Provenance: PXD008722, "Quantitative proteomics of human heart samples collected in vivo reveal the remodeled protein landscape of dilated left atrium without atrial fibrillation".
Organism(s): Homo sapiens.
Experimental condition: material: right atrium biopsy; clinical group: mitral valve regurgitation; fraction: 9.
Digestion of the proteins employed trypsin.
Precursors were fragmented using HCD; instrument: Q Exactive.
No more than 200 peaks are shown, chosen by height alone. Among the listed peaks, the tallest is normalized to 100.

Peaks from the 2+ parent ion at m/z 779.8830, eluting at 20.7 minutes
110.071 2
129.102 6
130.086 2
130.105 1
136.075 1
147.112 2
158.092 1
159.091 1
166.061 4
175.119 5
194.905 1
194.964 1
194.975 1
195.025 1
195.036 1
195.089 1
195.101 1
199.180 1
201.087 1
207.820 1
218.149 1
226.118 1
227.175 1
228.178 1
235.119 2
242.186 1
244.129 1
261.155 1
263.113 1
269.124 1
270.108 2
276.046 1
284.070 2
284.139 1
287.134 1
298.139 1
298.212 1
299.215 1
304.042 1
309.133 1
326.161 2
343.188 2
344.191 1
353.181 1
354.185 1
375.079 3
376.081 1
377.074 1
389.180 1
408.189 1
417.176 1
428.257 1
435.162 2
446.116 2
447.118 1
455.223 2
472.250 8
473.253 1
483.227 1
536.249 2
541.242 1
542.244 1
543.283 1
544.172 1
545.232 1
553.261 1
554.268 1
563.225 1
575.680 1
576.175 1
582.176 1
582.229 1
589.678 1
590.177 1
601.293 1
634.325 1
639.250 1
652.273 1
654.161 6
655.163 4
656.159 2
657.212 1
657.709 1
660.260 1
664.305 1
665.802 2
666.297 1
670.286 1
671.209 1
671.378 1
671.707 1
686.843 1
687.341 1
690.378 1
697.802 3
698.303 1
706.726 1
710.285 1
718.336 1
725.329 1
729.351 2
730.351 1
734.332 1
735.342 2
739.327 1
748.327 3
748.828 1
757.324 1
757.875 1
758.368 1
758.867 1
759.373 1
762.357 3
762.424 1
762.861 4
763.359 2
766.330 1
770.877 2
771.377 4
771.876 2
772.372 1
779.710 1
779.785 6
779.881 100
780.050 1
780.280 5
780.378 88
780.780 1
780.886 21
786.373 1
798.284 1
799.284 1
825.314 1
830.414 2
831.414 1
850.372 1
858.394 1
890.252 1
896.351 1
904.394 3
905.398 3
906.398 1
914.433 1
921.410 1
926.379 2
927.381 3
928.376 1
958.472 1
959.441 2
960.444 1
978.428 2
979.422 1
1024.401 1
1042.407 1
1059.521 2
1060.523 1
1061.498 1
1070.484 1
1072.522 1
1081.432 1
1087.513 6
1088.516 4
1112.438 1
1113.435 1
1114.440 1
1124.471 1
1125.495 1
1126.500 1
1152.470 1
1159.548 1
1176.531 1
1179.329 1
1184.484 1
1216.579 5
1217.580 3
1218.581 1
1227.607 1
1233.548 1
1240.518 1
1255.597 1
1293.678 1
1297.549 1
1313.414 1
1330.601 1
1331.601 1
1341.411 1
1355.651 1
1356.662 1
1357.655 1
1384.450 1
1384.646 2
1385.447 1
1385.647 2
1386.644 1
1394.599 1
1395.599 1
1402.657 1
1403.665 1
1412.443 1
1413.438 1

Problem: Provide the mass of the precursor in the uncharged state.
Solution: Multiplying (m/z − 1.00728) by 2 gives a neutral mass of 1557.751 Da.

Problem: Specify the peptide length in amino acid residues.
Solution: Number of residues: 13.

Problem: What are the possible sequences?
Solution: WRGSLTEQEPAER, probability 99%

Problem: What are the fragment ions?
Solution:
  175.119 y1
  472.250 y4
  601.293 y5
  729.351 y6
  858.394 y7
  959.441 y8
  1072.522 y9
  1159.548 y10
  1216.579 y11
  686.843 y12++
  343.188 b2
  830.414 b7
  958.472 b8
  1087.513 b9
  1255.597 b11
  1384.646 b12
  158.092 y1-NH3
  287.134 y2-NH3
  455.223 y4-NH3
  1355.651 y12-NH3
  326.161 b2-NH3
  1070.484 b9-NH3
  1059.521 a9
  1227.607 a11
  770.877 precursor-H2O++
  779.881 precursor++
  298.139 internal EPA
  159.091 Imm-W
  344.191 b2 13C
  473.253 y4 13C
  687.341 y12++ 13C
  730.351 y6 13C
  771.377 precursor-H2O++ 13C
  771.876 precursor-H2O++ 13C2
  772.372 precursor-H2O++ 13C3
  780.378 precursor++ 13C
  780.886 precursor++ 13C2
  831.414 b7 13C
  960.444 y8 13C
  1060.523 a9 13C
  1088.516 b9 13C
  1217.580 y11 13C
  1218.581 y11 13C2
  1385.647 b12 13C
  1386.644 b12 13C2

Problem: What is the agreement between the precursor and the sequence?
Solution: The theoretical value, m/z 779.8841, yields a relative error of -1.4 ppm.

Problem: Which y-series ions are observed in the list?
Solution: y1, y4, y5, y6, y7, y8, y9, y10, y11 and y12.

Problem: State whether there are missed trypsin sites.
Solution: Count: 1. Location: after R2.

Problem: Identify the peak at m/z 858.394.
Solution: m/z 858.394 is due to y7, that is, the last 7 residues (EQEPAER), charge 1+.